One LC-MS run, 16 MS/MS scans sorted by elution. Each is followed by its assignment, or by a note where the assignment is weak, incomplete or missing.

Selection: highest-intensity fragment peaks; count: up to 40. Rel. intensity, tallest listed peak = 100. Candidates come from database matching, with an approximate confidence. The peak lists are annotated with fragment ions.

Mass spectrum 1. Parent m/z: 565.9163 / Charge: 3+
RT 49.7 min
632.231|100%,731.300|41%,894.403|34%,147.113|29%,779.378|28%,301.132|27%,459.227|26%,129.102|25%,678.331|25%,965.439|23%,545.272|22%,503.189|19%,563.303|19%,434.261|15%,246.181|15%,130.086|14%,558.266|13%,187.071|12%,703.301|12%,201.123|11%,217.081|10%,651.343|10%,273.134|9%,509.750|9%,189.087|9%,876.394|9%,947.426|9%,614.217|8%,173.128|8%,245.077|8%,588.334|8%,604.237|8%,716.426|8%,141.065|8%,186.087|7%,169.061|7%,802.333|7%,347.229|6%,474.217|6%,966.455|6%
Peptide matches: unidentified

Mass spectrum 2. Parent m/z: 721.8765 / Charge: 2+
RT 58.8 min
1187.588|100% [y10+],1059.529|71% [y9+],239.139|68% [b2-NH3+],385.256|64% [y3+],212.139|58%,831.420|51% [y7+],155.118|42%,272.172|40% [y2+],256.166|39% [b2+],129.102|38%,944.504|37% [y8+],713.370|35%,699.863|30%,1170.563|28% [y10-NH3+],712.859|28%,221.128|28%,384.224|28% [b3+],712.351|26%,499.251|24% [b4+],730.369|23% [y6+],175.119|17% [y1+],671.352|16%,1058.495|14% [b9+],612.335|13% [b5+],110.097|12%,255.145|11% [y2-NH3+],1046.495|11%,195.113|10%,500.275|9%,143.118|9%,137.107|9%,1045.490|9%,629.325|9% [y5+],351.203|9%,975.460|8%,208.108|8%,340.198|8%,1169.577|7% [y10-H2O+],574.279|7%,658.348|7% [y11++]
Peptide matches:
#1 (+26)-TKQDLTTEDIPR: 0.85
Theoretical neutral mass: 1441.7413 Da
Share of listed intensity explained: 61%
From protein: Vitellogenin (NEMVEDRAFT_v1g205229, A7S177)

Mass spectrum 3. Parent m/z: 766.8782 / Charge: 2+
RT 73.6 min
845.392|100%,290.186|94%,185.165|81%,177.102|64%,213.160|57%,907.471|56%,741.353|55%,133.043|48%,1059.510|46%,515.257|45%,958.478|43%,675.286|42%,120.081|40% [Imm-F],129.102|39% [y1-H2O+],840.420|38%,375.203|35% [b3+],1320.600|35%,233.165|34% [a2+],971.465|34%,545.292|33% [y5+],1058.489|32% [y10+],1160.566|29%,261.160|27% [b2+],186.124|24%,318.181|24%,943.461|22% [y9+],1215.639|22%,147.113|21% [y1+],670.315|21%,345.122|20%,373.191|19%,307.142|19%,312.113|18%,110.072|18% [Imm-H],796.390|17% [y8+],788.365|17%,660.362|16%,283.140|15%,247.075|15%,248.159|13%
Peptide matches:
#1 LFNVDFGGHPTAEK picked at isotope +1: 0.99
Theoretical neutral mass: 1530.7467 Da
Share of listed intensity explained: 22%
From protein: EF-hand domain-containing protein (NEMVEDRAFT_v1g184535, A7S1I1)

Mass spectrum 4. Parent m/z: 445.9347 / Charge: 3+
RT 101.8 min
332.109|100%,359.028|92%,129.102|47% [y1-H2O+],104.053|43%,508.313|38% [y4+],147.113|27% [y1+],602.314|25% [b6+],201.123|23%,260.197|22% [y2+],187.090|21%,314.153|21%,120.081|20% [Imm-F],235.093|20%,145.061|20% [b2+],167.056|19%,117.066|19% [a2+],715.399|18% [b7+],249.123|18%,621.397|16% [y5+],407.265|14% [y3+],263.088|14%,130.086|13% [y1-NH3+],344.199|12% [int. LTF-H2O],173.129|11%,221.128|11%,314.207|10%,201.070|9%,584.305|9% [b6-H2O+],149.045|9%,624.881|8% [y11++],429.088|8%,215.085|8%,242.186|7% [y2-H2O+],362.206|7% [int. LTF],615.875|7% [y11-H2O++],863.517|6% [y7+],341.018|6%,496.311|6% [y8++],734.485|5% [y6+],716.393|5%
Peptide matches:
#1 SGSLKEILTFIK: 0.75

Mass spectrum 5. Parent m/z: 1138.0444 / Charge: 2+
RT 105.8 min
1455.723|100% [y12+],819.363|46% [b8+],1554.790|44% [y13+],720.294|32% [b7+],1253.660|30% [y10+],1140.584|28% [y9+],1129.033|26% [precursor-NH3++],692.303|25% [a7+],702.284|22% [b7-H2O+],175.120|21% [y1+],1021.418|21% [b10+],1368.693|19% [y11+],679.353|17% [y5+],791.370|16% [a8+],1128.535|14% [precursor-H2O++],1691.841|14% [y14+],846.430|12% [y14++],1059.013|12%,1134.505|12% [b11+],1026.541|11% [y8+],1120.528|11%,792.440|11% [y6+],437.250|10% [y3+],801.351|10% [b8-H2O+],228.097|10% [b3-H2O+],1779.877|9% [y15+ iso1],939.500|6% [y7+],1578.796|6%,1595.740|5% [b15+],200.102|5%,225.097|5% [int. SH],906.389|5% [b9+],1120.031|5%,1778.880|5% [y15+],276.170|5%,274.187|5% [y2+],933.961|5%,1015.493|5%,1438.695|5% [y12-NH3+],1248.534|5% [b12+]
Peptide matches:
#1 ASSYSSHVSDINSFLNQYVR picked at isotope +1: 0.99
Theoretical neutral mass: 2273.0713 Da
Share of listed intensity explained: 92%
From protein: Sodium/potassium-transporting ATPase subunit beta (NEMVEDRAFT_v1g237547, A7SVE8)

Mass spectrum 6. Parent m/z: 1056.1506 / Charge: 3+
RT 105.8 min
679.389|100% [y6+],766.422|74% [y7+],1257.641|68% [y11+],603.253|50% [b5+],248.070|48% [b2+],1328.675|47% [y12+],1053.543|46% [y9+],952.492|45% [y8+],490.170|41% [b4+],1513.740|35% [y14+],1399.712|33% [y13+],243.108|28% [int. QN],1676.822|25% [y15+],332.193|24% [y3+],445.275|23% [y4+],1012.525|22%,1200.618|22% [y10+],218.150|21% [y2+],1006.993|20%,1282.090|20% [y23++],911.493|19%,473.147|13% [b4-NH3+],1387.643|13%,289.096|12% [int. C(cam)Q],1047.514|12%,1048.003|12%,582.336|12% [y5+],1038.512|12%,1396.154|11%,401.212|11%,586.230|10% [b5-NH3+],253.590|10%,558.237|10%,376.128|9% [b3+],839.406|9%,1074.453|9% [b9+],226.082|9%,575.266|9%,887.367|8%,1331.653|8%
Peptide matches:
#1 SC(cam)QNIDENITDQAYNAAGFTWSPHLNAK picked at isotope +1: 0.99
Theoretical neutral mass: 3164.4258 Da
Share of listed intensity explained: 81%
From protein: Grh/CP2 DB domain-containing protein (NEMVEDRAFT_v1g95157, A7RVP2)

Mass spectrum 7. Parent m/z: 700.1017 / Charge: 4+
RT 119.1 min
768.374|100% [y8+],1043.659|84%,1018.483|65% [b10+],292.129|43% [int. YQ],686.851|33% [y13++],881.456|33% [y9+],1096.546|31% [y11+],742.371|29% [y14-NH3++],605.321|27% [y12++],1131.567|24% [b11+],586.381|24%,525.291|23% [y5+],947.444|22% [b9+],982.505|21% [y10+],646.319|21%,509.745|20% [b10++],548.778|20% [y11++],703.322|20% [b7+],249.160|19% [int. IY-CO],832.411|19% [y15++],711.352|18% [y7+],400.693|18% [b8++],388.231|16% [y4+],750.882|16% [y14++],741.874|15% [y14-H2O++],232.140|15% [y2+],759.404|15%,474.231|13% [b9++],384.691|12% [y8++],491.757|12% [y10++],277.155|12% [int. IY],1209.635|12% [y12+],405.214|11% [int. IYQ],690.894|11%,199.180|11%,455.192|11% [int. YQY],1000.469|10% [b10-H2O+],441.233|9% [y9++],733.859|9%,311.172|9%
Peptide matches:
#1 DGTVKDSPFAIYQYLNTIGGEHGVGR picked at isotope +3: 0.99
Theoretical neutral mass: 2793.3722 Da
Share of listed intensity explained: 80%
From protein: Argininosuccinate synthase (NEMVEDRAFT_v1g173898, A7SSL8)

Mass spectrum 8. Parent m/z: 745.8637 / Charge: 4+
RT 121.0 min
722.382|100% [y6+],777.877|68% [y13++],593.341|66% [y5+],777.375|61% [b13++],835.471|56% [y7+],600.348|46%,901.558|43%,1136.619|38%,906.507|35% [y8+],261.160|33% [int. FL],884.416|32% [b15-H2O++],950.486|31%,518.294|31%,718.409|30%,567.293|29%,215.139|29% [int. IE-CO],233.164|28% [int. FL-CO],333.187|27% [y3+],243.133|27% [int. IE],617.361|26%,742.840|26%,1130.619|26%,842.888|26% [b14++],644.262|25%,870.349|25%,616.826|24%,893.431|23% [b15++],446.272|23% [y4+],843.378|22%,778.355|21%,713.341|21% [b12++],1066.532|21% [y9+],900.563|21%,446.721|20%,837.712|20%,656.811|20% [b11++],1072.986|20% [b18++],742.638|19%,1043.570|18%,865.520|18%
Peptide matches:
#1 IGYFSQHHVDQLQMTQC(cam)AIEFLASR picked at isotope +1: 0.99
Theoretical neutral mass: 2978.4167 Da
Share of listed intensity explained: 56%
From protein: ATP-binding cassette sub-family F member 3 (NEMVEDRAFT_v1g190285, A7SJ11)

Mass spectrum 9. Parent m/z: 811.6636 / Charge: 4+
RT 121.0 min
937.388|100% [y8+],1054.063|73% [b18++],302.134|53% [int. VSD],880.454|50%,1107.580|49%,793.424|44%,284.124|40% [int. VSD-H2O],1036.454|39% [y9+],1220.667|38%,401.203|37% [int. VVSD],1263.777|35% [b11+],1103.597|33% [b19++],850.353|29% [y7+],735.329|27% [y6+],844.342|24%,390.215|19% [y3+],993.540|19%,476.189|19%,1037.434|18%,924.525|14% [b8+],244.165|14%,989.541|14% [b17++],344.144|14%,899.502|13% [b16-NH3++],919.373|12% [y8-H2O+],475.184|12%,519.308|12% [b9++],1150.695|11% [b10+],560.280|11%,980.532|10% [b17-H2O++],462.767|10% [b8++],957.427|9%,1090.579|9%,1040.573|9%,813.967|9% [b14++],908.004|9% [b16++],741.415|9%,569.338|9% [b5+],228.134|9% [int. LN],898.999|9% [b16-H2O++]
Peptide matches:
#1 GRLEILNQLLLPHESTYEVVSDTEDGWK picked at isotope +2: 0.99
Theoretical neutral mass: 3240.6303 Da
Share of listed intensity explained: 64%
From protein: Methylthioribose-1-phosphate isomerase (v1g237765, A7RF00)

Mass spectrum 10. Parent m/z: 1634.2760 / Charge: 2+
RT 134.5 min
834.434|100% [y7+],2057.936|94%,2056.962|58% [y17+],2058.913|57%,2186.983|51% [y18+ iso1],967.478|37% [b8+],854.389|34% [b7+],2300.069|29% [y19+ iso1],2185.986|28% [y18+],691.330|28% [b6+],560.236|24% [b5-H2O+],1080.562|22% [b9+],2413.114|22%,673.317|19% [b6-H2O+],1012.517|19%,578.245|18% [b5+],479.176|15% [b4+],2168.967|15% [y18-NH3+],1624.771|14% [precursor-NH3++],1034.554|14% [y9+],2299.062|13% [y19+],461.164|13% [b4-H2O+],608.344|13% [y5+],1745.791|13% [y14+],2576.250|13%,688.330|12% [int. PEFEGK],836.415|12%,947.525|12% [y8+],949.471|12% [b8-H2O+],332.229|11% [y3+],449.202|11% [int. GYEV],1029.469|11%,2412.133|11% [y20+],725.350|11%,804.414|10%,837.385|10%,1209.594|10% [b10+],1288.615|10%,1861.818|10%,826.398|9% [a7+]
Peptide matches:
#1 EGYEVLYLIEPVDEYC(cam)MQSLPEFEGKK picked at isotope +2: 0.95
Theoretical neutral mass: 3264.5247 Da
Share of listed intensity explained: 70%
From protein: Histidine kinase/HSP90-like ATPase domain-containing protein (NEMVEDRAFT_v1g181671, A7RT97)

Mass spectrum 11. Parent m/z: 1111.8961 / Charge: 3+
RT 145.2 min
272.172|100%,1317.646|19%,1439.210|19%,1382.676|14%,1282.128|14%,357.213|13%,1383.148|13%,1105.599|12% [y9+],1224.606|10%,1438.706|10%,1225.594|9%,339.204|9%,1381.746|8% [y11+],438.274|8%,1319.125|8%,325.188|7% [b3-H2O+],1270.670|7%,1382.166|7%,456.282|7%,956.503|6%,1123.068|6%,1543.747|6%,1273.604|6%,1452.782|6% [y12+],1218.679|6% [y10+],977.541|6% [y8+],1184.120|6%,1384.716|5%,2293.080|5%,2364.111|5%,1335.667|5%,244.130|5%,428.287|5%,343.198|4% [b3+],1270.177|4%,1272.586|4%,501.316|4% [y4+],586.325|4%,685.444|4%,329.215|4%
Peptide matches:
#1 ITQPLFNSSEAQYASNQAYIQEYIANVLR picked at isotope +2: 0.70
#2 ITQPLFN(deam)SSEAQYASNQAYIQEYIANVLR picked at isotope +1: 0.10

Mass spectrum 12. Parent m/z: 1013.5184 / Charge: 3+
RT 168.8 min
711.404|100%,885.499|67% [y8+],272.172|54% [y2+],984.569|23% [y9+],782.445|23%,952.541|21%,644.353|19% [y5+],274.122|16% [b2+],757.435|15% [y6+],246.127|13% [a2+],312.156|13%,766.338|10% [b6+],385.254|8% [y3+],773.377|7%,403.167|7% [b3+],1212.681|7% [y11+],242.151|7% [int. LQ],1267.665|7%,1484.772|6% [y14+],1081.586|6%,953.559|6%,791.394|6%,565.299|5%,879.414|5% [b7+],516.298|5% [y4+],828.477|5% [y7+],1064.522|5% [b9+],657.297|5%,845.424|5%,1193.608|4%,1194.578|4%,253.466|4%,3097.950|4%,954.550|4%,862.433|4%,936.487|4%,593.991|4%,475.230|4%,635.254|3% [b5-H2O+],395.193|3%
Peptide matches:
#1 C(cam)IESYLLQGFVNQGSQDLVGALQMIPR picked at isotope +2: 0.95
Theoretical neutral mass: 3035.5209 Da
Share of listed intensity explained: 53%
From protein: Pseudouridylate synthase 7 homolog (NEMVEDRAFT_v1g139787, A7T011)

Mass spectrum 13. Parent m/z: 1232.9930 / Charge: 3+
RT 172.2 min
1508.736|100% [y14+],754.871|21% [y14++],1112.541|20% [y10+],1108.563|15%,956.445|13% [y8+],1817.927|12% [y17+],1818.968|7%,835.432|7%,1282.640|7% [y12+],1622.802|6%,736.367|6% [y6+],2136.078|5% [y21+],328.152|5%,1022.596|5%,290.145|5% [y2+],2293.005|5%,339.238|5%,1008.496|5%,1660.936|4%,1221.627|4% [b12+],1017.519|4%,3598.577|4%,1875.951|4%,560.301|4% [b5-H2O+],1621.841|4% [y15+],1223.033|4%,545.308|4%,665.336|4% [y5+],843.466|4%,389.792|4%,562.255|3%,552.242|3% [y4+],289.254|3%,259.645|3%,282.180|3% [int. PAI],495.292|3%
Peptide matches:
#1 IYLSTSTLSSPAILLGGFGPVIPEGLGVGYAIFDDR picked at isotope +1: 0.90
Theoretical neutral mass: 3694.9498 Da
Share of listed intensity explained: 67%

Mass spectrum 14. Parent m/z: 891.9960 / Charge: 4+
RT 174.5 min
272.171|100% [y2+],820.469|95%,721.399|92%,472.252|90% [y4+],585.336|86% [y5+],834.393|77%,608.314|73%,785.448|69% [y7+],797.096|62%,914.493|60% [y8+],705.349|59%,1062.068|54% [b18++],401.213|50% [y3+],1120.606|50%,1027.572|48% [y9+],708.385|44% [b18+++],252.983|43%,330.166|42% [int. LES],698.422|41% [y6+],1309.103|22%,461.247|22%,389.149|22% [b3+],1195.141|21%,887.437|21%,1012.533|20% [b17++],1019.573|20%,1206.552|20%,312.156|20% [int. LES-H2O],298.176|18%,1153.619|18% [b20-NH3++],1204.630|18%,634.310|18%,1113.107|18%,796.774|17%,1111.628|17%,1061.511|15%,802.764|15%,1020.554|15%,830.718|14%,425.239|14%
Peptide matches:
#1 VC(cam)EIMPHIAINEKYLVLVVTTLLESLIAEPR picked at isotope +1: 0.90
Theoretical neutral mass: 3562.9507 Da
Share of listed intensity explained: 47%
From protein: Importin N-terminal domain-containing protein (NEMVEDRAFT_v1g182805, A7RWP4)

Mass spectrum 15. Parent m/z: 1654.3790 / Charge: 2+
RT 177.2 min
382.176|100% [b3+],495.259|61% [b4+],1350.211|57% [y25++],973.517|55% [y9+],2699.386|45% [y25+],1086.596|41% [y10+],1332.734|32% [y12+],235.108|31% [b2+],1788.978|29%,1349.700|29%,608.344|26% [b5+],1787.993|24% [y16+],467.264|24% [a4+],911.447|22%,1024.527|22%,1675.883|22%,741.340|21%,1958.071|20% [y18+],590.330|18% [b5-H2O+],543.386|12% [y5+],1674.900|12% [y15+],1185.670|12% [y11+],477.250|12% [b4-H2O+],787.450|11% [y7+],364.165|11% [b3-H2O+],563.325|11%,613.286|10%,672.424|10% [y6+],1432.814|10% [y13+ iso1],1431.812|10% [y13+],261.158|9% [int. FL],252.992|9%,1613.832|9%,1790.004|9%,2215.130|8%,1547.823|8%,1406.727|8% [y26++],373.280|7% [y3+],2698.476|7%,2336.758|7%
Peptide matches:
#1 SFFLLPGESLEQ(deam)GIIQDVFVLGEDEGLILK picked at isotope +1: 0.70
#2 SFFLLPGESLEQGIIQ(deam)DVFVLGEDEGLILK picked at isotope +1: 0.20
From protein: Major vault protein (NEMVEDRAFT_v1g190506, A7SJL4)

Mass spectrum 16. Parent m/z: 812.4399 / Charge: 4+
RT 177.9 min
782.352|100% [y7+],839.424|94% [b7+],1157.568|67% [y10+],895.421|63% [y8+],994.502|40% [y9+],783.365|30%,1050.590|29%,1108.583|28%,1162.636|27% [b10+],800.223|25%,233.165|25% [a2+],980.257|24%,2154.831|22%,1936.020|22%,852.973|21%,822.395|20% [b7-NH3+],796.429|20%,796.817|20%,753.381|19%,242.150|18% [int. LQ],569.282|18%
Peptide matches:
#1 LFYTSNIPIILQSALVSNIYVISQMMSAK picked at isotope +2: 0.55

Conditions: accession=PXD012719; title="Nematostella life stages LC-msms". Origin (species): Nematostella vectensis. The digesting enzyme was trypsin. Peptides were fragmented with HCD and the spectra were recorded on Q Exactive.